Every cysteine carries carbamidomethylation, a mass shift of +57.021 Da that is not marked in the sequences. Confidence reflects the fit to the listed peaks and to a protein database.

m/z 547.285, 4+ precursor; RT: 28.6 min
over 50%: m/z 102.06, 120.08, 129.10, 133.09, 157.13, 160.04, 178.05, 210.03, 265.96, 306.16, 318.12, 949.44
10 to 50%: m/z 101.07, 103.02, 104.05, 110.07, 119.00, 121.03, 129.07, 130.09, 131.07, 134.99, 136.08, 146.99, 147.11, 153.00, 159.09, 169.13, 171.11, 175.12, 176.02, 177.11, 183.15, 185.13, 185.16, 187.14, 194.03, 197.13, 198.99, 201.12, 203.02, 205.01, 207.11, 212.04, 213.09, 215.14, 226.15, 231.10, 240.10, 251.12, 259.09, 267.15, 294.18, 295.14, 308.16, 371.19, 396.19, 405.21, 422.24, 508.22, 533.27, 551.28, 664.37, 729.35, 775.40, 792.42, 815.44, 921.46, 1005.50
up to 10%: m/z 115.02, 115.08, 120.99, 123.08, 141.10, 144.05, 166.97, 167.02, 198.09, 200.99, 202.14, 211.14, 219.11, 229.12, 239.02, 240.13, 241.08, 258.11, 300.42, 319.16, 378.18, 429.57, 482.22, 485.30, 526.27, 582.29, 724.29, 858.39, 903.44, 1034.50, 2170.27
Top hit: QKHTQAVEELTEQLEQFK (0.99)
Chemical formula: C95H152N26O33; Calculated mass: 2185.1015 Da; Bonds covered: 9 of 17; Protein match: Myosin-11 (Myh11, O08638); Taxon: Mus musculus; Measured neutral mass: 2185.111 Da; Stretches of unproven order: Q1-E8, L10-T11
Explained peaks: b2-H2O(2+) = 120.08, imm E = 102.06, y1-H2O = 129.10, y4 = 551.28, y5 = 664.37, y1 = 147.11, imm H = 110.07, a1 = 101.07, y2 = 294.18, y6-NH3 = 775.40, y6 = 792.42, y1-NH3 = 130.09, y7 = 921.46, y4-H2O = 533.27, y3-NH3 = 405.21, y3 = 422.24, y8-NH3 = 1005.50, int EQL = 371.19, b8(3+) = 308.16, y7-H2O = 903.44, b9(2+) = 526.27, b9-NH3 = 1034.50, b2-NH3 = 240.13

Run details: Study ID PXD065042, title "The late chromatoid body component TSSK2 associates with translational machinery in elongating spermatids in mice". The analysed material came from Mus musculus. Experimental condition: strain: C57BL/6; material: testis lysate; treatment: anti-TSSK2 immunoprecipitation; extract: co-immunoprecipitation on Protein G beads. Protease used: trypsin. The spectra come from Q Exactive HF, and fragmentation was by HCD.